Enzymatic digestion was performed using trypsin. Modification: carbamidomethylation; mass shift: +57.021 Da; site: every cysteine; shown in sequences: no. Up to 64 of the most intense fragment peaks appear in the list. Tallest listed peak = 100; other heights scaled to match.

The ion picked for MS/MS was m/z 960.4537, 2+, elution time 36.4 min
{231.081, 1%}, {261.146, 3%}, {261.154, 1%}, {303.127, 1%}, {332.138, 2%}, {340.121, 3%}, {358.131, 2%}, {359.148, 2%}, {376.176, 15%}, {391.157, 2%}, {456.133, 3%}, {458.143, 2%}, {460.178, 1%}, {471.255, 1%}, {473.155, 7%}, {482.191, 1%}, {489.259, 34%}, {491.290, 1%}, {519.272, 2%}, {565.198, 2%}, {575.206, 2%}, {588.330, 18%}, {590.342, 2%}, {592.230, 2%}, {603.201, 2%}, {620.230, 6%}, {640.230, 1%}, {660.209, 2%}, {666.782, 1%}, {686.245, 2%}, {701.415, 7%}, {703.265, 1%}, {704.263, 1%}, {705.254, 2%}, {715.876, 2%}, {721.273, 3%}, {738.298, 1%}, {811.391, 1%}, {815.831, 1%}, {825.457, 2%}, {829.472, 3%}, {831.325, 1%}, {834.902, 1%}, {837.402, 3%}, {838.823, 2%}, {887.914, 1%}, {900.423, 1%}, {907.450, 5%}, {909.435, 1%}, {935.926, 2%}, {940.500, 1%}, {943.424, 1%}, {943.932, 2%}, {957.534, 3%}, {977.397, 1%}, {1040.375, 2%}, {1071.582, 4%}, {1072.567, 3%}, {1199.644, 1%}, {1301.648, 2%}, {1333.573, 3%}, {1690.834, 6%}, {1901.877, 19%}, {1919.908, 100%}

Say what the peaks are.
{"y2 +NK": 261.154, "y3 +D": 376.176, "y4 +L": 489.259, "y5 +V": 588.330, "y6 +L": 701.415, "y7 +Q": 829.472, "y8 +Q": 957.534, "y9 +N": 1071.582, "y10 +Q": 1199.644, "y14": 1690.834, "b3 +NDQ": 358.131, "b4 +D": 473.155, "b5 +F": 620.230, "b6 +T": 721.273, "y3-17": 359.148, "y4-18": 471.255, "y8-17": 940.500, "y12-17^2": 715.876, "y14-17^2": 837.402, "b3-18": 340.121, "b4-17": 456.133, "b5-17": 603.201, "b6-18": 703.265, "b6-17": 704.263, "b7-18": 831.325, "a5": 592.230, "p": 1919.908, "int. QDF": 391.157}

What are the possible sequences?
#1 NDQDFTQNQQLVLDNK - 0.99

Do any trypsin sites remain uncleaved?
No.